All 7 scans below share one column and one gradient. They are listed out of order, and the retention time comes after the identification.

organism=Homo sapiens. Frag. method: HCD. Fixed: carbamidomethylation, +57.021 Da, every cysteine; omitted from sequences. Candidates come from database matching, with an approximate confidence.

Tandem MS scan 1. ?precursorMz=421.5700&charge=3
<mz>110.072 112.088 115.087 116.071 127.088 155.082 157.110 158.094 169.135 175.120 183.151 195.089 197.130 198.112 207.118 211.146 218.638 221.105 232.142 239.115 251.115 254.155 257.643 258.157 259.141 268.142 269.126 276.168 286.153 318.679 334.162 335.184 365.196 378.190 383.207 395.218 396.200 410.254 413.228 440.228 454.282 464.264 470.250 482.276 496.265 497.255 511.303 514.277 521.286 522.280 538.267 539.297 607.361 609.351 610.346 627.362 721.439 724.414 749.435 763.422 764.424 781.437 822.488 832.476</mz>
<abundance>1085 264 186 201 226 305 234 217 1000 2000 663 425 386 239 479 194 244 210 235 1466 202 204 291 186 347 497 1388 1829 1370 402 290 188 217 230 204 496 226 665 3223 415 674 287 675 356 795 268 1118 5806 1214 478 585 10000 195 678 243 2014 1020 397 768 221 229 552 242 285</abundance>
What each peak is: y1 at 175.120 | y2 at 276.168 | y3 at 413.228 | y3²⁺ at 207.118 | y4 at 514.277 | y4²⁺ at 257.643 | y5 at 627.362 | y6 at 724.414 | y7 at 781.437 | b2 at 286.153 | b3 at 383.207 | b4 at 482.276 | b5 at 539.297 | b6²⁺ at 318.679 | b7 at 749.435 | y1-H2O at 157.110 | y1-NH3 at 158.094 | y2-NH3 at 259.141 | y3-H2O at 395.218 | y3-NH3 at 396.200 | y3-H2O²⁺ at 198.112 | y4-H2O at 496.265 | y4-NH3 at 497.255 | y5-H2O at 609.351 | y7-H2O at 763.422 | b2-H2O at 268.142 | b2-NH3 at 269.126 | b3-H2O at 365.196 | b4-H2O at 464.264 | b5-H2O at 521.286 | b8-H2O at 832.476 | a2 at 258.157 | a4 at 454.282 | a5 at 511.303 | a7 at 721.439 | int GP-CO at 127.088 | int GP at 155.082 | int PV-CO at 169.135 | int PL-CO at 183.151 | int PV at 197.130 | int PL at 211.146 | int TH-H2O at 221.105 | int TH at 239.115 | int RPVG at 410.254 | immonium H at 110.072 | immonium R-NH3 at 112.088
ID: ERPVGPLTHTR
How sure: 0.90
Retention time: 22.0 min

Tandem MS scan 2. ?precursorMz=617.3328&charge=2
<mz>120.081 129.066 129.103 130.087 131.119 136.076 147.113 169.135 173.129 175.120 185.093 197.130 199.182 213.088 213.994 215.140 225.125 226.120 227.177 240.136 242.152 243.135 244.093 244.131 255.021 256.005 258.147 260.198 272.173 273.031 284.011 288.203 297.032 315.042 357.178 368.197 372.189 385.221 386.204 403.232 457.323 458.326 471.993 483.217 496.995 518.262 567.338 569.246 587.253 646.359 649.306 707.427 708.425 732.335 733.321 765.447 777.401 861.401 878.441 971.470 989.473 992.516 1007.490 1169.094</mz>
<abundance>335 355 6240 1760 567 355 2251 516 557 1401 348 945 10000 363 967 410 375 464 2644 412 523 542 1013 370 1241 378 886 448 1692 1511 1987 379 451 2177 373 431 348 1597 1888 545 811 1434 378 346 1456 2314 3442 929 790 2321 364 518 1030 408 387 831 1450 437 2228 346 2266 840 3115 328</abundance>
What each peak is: y1 at 147.113 | y3 at 403.232 | y4 at 518.262 | y5 at 646.359 | y6 at 777.401 | y7 at 878.441 | y8 at 1007.490 | b2 at 227.177 | y1-H2O at 129.103 | y1-NH3 at 130.087 | y2-NH3 at 258.147 | y3-H2O at 385.221 | y3-NH3 at 386.204 | y8-H2O at 989.473 | a2 at 199.182 | int IE-CO at 215.140 | int IE-H2O at 225.125 | int IE at 243.135 | int DQ at 244.093 | int KD at 244.131 | int KDQ at 372.189
ID: IIETMKDQQK
How sure: 0.99
Retention time: 31.0 min

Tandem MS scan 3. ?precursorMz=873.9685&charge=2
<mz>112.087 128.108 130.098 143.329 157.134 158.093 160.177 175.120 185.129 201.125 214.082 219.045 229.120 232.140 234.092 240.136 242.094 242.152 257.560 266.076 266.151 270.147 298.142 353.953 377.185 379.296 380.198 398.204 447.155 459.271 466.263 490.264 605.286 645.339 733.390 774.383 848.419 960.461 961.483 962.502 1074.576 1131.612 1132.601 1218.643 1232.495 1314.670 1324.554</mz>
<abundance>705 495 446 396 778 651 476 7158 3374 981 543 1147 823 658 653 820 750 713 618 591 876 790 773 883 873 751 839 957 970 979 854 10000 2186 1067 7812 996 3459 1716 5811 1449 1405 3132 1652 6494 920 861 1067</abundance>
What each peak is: y1 at 175.120 | y3 at 377.185 | y4 at 490.264 | y5 at 605.286 | y6 at 733.390 | y7 at 848.419 | y8 at 961.483 | y9 at 1074.576 | y10 at 1131.612 | y11 at 1218.643 | b2 at 185.129 | b3 at 242.152 | y1-NH3 at 158.093 | b5-H2O at 398.204 | a2 at 157.134 | int SL at 201.125 | int LD at 229.120 | immonium R-NH3 at 112.087
ID: LAGSSLSGILDKDLSDR
How sure: 0.99
Retention time: 60.0 min

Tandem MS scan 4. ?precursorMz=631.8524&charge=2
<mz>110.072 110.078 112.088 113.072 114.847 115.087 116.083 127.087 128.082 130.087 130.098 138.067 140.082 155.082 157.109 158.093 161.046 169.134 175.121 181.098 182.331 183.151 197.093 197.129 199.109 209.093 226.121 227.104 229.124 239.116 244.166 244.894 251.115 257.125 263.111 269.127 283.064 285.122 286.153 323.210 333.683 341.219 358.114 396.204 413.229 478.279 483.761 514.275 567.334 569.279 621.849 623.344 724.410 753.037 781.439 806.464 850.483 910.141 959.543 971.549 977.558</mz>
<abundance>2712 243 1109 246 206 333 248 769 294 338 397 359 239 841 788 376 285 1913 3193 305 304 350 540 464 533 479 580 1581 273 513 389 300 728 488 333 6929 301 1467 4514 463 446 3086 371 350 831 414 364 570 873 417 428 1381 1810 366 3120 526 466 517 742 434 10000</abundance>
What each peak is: y1 at 175.121 | y3 at 413.229 | y4 at 514.275 | y6 at 724.410 | y7 at 781.439 | y9 at 977.558 | y10²⁺ at 567.334 | b2 at 286.153 | b8 at 850.483 | y1-H2O at 157.109 | y1-NH3 at 158.093 | y3-NH3 at 396.204 | y9-H2O at 959.543 | b2-NH3 at 269.127 | parent-NH3²⁺ at 623.344 | int GP-CO at 127.087 | int GP at 155.082 | int PV-CO at 169.134 | int PV at 197.129 | int TH at 239.116 | immonium H at 110.072 | immonium R-NH3 at 112.088
ID: ERPVGPLTHTR
How sure: 0.99
Retention time: 21.8 min

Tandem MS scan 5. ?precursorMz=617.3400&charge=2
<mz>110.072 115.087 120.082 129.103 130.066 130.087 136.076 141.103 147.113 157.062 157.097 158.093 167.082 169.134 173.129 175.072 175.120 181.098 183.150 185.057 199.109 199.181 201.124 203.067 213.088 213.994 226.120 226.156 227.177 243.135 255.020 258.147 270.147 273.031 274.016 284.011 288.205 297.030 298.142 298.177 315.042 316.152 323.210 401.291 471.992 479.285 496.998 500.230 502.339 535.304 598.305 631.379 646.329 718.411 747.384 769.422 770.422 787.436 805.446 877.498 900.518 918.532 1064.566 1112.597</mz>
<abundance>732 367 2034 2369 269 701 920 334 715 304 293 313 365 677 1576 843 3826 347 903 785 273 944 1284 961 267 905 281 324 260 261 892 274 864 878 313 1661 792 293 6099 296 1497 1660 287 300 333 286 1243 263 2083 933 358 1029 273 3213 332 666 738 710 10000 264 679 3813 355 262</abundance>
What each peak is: y1 at 175.120 | y2 at 288.205 | y3 at 401.291 | y4 at 502.339 | y5 at 631.379 | y6 at 718.411 | y7 at 805.446 | y8 at 918.532 | b2 at 203.067 | b3 at 316.152 | y1-NH3 at 158.093 | y7-H2O at 787.436 | y8-H2O at 900.518 | b2-H2O at 185.057 | b3-H2O at 298.142 | a2 at 175.072 | int SL-CO at 173.129 | int LL-CO at 199.181 | int SL at 201.124 | int LL at 227.177
ID: N[Deamidated]SLLSSETILR
How sure: 0.99
Retention time: 50.4 min

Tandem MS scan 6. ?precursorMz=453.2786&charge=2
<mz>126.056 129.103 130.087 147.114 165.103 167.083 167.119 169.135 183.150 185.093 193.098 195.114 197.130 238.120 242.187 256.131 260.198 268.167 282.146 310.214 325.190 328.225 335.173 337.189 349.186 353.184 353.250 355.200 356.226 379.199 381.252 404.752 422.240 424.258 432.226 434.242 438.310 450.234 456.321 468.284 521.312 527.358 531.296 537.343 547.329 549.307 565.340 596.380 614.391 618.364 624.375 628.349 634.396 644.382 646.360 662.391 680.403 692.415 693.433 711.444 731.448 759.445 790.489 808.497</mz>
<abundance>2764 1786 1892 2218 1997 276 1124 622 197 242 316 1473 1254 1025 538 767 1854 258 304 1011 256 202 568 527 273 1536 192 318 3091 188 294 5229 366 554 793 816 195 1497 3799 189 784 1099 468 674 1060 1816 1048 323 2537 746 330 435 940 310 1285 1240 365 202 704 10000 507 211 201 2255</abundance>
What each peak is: y1 at 147.114 | y2 at 260.198 | y4 at 456.321 | y5 at 527.358 | y6 at 614.391 | y7 at 711.444 | y7²⁺ at 356.226 | y8 at 808.497 | y8²⁺ at 404.752 | b2 at 195.114 | b4 at 379.199 | b5 at 450.234 | b7 at 646.360 | b8 at 759.445 | y1-H2O at 129.103 | y1-NH3 at 130.087 | y2-H2O at 242.187 | y4-H2O at 438.310 | y6-H2O at 596.380 | y7-H2O at 693.433 | y8-H2O at 790.489 | b5-H2O at 432.226 | b7-H2O at 628.349 | a2 at 167.119 | a5 at 422.240 | a7 at 618.364 | a8 at 731.448 | int PS-H2O at 167.083 | int PV-CO at 169.135 | int PS at 185.093 | int PV at 197.130 | int PSA-H2O at 238.120 | int PSA at 256.131 | int APV at 268.167 | int PPS at 282.146 | int PVI at 310.214 | int PPSA at 353.184 | int SAPV at 355.200 | int APVI at 381.252 | int PPSAPV at 549.307 | int PSAPVI at 565.340
ID: PPPSAPVIK
How sure: 0.99
Retention time: 26.4 min

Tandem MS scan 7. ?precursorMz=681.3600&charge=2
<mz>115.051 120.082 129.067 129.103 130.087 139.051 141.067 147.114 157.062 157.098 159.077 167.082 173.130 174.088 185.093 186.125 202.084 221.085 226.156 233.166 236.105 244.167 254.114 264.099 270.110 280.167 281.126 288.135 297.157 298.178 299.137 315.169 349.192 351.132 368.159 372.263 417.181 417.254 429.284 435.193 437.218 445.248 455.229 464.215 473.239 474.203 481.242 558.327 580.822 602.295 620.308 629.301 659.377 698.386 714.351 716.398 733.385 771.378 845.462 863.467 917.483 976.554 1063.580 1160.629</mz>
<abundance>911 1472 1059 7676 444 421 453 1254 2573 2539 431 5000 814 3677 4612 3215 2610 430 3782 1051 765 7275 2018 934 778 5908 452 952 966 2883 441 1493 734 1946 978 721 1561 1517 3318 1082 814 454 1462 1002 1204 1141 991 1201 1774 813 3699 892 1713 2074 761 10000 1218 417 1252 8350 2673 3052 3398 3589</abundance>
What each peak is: y1 at 147.114 | y2 at 244.167 | y3 at 372.263 | y4 at 429.284 | y5 at 558.327 | y6 at 659.377 | y7 at 716.398 | y8 at 863.467 | y9 at 976.554 | y10 at 1063.580 | y11 at 1160.629 | y11²⁺ at 580.822 | b2 at 202.084 | b3 at 299.137 | y1-H2O at 129.103 | y1-NH3 at 130.087 | y2-H2O at 226.156 | y7-H2O at 698.386 | y8-H2O at 845.462 | b3-H2O at 281.126 | b4-H2O at 368.159 | b5-H2O at 481.242 | b6-NH3 at 629.301 | a2 at 174.088 | int GT-H2O at 141.067 | int SP-CO at 157.098 | int GT at 159.077 | int SP-H2O at 167.082 | int SP at 185.093 | int GK at 186.125 | int PSL-H2O at 280.167 | int EGK-H2O at 297.157 | int PSL at 298.178 | int EGK at 315.169 | int FGTE at 435.193 | int PSLF at 445.248 | immonium F at 120.082
ID: NSPSLFGTEGKPK
How sure: 0.99
Retention time: 31.8 min